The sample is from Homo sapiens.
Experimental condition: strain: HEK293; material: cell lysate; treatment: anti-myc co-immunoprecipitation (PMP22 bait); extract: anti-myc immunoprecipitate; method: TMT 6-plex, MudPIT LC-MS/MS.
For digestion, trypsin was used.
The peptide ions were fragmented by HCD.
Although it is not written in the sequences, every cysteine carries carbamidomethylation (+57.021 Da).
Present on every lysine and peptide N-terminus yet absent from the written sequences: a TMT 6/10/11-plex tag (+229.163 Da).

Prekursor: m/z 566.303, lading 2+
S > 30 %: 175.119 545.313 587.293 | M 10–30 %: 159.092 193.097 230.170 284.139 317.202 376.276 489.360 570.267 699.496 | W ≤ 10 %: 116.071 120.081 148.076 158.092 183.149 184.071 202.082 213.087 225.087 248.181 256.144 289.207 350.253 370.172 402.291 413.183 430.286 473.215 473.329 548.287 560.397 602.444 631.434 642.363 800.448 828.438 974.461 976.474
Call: SIDPWER
Posterior probability: 0.99
PTMs: only the fixed ones; Elemental formula: C48[13C]4H79N12[15N]O15; Intensity explained: 69%; Bond coverage: 6 of 6; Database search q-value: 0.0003; Protein's organism: Homo sapiens
Marked peaks:
m/z 158.092: y1-NH3
m/z 159.092: imm W
m/z 175.119: y1
m/z 213.087: internal DP
m/z 230.170: intact tag
m/z 256.144: internal PW-CO
m/z 284.139: internal PW
m/z 289.207: a1
m/z 317.202: b1
m/z 402.291: a2
m/z 413.183: internal PWE
m/z 430.286: b2
m/z 473.215: y3-NH3
m/z 545.313: b3
m/z 570.267: y4-NH3
m/z 587.293: y4
m/z 642.363: b4
m/z 800.448: a5
m/z 828.438: b5